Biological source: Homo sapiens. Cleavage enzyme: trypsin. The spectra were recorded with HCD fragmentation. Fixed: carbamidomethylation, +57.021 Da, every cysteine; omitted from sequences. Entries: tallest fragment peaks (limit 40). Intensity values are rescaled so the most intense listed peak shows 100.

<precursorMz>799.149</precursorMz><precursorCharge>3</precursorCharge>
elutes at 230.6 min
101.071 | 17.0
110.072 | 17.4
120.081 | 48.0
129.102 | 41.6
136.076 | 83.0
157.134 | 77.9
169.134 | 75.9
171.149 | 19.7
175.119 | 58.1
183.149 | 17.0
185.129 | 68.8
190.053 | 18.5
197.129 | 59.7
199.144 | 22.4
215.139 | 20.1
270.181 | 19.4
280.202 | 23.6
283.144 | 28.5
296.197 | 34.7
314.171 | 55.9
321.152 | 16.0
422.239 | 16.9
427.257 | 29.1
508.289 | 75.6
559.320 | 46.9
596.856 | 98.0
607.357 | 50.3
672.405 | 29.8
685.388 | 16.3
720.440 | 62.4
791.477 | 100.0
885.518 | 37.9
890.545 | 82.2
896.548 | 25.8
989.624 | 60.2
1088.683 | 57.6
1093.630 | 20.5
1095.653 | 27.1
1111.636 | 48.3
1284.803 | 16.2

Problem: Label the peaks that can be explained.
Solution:
- 791.477: y7
- 136.076: imm(Y)
- 890.545: y8
- 157.134: a2
- 169.134: PV-CO internal
- 508.289: y4
- 185.129: b2
- 720.440: y6
- 989.624: y9
- 197.129: PV internal
- 175.119: y1
- 1088.683: y10
- 314.171: b3
- 607.357: y5
- 1111.636: b10
- 296.197: PVV internal
- 427.257: b4
- 896.548: b8
- 199.144: VV internal
- 1093.630: b10-H2O
- 171.149: VV-CO internal
- 270.181: VVA internal
- 101.071: imm(Q)
- 1284.803: y12
- 321.152: y2-NH3

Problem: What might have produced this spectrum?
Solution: {"ALEILDKISQPVVVVAIVGLYR": "99%"}

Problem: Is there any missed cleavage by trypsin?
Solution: Yes, 1; the enzyme did not cut after K7.

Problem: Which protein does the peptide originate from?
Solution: Guanylate-binding protein 4 (GBP4, Q96PP9), residues 42 to 63.

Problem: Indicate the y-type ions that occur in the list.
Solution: y1, y4, y5, y6, y7, y8, y9, y10 and y12.

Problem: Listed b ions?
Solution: b2, b3, b4, b8 and b10.